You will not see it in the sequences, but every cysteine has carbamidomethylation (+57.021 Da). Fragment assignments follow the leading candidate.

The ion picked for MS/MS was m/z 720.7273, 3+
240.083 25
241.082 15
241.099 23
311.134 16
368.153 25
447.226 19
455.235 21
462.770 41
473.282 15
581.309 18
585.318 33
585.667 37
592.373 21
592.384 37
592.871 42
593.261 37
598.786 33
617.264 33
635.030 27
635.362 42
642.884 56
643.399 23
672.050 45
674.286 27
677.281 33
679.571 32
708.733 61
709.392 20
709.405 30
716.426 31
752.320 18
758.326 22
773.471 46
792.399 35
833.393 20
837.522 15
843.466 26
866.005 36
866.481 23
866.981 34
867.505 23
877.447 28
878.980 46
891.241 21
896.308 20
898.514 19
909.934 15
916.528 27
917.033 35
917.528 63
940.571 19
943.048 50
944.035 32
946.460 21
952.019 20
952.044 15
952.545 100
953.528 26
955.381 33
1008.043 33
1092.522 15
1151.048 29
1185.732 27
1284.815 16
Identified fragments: 241.082 -> b(2)-NH3; 311.134 -> b(3)-H2O; 592.373 -> y(10)²⁺; 635.030 -> y(17)³⁺; 635.362 -> y(17)³⁺ M+1; 642.884 -> y(11)²⁺; 716.426 -> y(12)²⁺; 866.005 -> y(15)²⁺; 916.528 -> y(16)²⁺; 917.033 -> y(16)²⁺ M+1; 917.528 -> y(16)²⁺ M+2; 943.048 -> y(17)-H2O²⁺; 952.044 -> y(17)²⁺
Peptide call: EQATDALFTPLKETIELLK
How sure: probable
Modifications: none
Elemental formula: C98H162N22O32
Precursor mass error: -5.8 ppm
Backbone bonds with an ion: 6 of 18
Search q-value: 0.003
Neutral mass: 2159.160 Da

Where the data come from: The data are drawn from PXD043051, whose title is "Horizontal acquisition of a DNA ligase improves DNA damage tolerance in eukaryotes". Taxon: Adineta vaga. Digestion was done with trypsin. The instrument used was timsTOF Pro.